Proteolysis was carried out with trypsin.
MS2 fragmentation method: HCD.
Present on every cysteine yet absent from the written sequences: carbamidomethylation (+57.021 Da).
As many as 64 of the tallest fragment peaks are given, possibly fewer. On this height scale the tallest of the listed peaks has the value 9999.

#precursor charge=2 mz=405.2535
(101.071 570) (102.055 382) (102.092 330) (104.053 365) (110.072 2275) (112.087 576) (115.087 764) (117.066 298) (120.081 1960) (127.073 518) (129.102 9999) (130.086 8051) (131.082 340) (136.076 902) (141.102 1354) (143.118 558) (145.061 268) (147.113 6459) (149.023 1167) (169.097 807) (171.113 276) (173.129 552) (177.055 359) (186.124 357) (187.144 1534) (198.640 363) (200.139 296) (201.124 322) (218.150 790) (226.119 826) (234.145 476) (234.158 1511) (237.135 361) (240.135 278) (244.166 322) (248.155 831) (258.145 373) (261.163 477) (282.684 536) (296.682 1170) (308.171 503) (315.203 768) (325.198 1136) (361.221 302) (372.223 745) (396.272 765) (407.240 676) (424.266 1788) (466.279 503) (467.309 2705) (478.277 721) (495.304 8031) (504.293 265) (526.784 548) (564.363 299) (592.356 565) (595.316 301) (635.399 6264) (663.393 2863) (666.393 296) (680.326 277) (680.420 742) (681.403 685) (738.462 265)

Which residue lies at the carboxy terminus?
Residue: lysine (K).

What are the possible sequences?
APRVAPAK (confidence 0.99)

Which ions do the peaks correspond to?
147.11	y1+
218.15	y2+
315.20	y3+
738.46	y7+
169.10	b2+
325.20	b3+
424.27	b4+
495.30	b5+
248.16	b5++
592.36	b6+
296.68	b6++
663.39	b7+
129.10	y1-H2O+
130.09	y1-NH3+
200.14	y2-H2O+
201.12	y2-NH3+
361.22	y7-NH3++
308.17	b3-NH3+
407.24	b4-NH3+
478.28	b5-NH3+
141.10	a2+
396.27	a4+
467.31	a5+
564.36	a6+
635.40	a7+
143.12	VA-CO internal
171.11	VA internal
240.14	APA internal
112.09	imm R-NH3

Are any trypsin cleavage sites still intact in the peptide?
1 missed, following R3.

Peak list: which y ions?
y1, y2, y3 and y7.

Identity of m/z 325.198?
Ion b3+ is the peak at m/z 325.198: the first 3 residues (APR), charge 1+.

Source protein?
Coiled-coil domain-containing protein 124 (Ccdc124, Q9D8X2), residues 86 to 93.